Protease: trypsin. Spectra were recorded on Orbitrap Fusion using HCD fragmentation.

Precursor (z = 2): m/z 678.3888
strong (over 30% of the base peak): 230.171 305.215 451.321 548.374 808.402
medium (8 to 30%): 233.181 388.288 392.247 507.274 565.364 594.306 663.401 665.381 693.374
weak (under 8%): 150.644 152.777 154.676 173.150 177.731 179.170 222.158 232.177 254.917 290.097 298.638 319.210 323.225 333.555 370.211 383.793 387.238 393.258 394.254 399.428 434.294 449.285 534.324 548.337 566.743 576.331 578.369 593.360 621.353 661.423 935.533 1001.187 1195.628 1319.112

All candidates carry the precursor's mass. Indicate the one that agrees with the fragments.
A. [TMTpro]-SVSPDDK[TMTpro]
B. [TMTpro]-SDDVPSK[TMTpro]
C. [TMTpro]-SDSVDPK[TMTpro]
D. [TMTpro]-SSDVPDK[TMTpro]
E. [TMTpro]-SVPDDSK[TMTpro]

Select C ([TMTpro]-SDSVDPK[TMTpro]).

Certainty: almost certain, 98%
Assigned peaks:
451.321: y1
548.374: y2
663.401: y3
392.247: b1
507.274: b2
594.306: b3
693.374: b4
808.402: b5
434.294: y1-NH3
665.381: a4
305.215: cleaved tag